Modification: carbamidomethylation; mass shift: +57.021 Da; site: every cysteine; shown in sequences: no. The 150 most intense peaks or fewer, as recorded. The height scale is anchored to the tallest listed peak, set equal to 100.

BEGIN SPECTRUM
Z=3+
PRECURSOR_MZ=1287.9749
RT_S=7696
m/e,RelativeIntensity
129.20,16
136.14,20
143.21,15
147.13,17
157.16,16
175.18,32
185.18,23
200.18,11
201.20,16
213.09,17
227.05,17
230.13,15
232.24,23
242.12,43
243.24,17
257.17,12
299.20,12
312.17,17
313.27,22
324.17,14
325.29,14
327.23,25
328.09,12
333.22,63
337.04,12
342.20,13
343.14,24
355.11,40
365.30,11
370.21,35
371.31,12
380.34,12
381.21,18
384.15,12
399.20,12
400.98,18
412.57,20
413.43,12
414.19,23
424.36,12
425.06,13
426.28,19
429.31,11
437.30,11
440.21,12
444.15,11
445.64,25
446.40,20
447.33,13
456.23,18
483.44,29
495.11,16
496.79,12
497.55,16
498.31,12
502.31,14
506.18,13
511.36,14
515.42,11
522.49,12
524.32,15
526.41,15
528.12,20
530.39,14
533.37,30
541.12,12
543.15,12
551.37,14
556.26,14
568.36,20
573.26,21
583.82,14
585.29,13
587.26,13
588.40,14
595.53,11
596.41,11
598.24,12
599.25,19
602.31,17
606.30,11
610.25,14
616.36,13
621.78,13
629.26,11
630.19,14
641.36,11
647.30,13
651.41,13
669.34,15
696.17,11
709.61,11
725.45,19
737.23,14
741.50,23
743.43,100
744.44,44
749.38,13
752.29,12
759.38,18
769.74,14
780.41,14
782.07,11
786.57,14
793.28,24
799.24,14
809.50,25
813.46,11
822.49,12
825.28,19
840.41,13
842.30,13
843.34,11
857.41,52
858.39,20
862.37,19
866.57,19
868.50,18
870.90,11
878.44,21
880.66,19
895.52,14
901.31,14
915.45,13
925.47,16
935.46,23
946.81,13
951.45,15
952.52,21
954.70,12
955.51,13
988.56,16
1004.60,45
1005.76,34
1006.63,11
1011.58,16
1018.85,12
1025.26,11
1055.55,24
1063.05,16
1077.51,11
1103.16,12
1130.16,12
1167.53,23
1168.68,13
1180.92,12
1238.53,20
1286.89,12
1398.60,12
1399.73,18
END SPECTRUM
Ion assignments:
| m/z | ion |
|---|---|
| 175.18 | y1+ +R |
| 232.24 | y2+ +G |
| 333.22 | y3+ +T |
| 533.37 | y5+ +SI |
| 1004.60 | y9+ |
| 1167.53 | y10+ +Y |
| 1238.53 | y11+ +A |
| 1398.60 | y12+ +C |
| 185.18 | b2+ +AL |
| 242.12 | b3+ +G |
| 355.11 | b4+ +I |
| 426.28 | b5+ +A |
| 483.44 | b6+ +G |
| 596.41 | b7+ +I |
| 157.16 | a2+ or y1-H2O+ |
| 725.45 | b8-H2O+ or y7-H2O+ |
| 743.43 | y7+ or b8+ |
| 857.41 | y8+ or b10+ |
| 136.14 | imm(Y) |
| 1168.68 | y10+ isotope |
Leading candidate: ALGIAGIFGGEHSGVNGETQNVLLECAYFNPLSITGR
Match confidence: secure
Runners-up: none
Modified residues: only the fixed ones; Formula: C170H265N47O54S; Theoretical neutral mass: 3860.9156 Da; Error: -3.3 ppm; Precursor neutral mass: 3860.903 Da; Order not fixed by the main ion series: A1-L2, F8-E25, F29-L32, S33-I34

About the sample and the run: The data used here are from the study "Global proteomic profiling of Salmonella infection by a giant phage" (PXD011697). Sample details: organism: Salmonella enterica serovar Typhimurium; material: cells; medium: M9CA medium with glucose. Enzyme: trypsin. Instrument = Orbitrap Fusion Lumos. MS2 resolution: low (0.5 m/z tolerance).